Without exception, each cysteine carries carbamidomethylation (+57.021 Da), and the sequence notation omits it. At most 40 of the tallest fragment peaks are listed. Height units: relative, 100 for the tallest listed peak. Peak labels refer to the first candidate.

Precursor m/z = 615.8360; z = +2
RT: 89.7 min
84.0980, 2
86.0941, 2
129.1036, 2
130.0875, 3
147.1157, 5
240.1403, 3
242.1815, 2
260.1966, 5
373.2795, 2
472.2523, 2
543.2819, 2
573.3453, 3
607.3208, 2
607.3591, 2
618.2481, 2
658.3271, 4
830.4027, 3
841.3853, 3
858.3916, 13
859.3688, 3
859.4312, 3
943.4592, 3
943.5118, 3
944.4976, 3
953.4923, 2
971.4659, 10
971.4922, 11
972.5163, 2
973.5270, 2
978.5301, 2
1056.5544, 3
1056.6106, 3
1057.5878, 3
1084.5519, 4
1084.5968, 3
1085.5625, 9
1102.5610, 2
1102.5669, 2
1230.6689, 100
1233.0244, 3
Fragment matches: 1230.67 -> p; 858.39 -> b7; 971.49 -> b8; 1085.56 -> y9-NH3; 147.12 -> y1; 260.20 -> y2; 658.33 -> b5; 1084.55 -> b9; 830.40 -> a7; 130.09 -> y1-NH3; 841.39 -> b7-NH3; 973.53 -> y8; 373.28 -> y3; 543.28 -> b4; 86.09 -> imm(L/I); 1102.57 -> y9; 607.32 -> p-NH3^2
Call: KEERDAEILK (confidence 0.99)
Mods: none | Mass error: -3.3 ppm | Backbone bonds with an ion: 7 of 9 | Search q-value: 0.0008 | Organism: Helicobacter pylori | Observed mass: 1229.657 Da

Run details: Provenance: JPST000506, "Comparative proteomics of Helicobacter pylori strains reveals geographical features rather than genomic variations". Experimental condition: organism: Helicobacter pylori. Digestion enzyme: trypsin.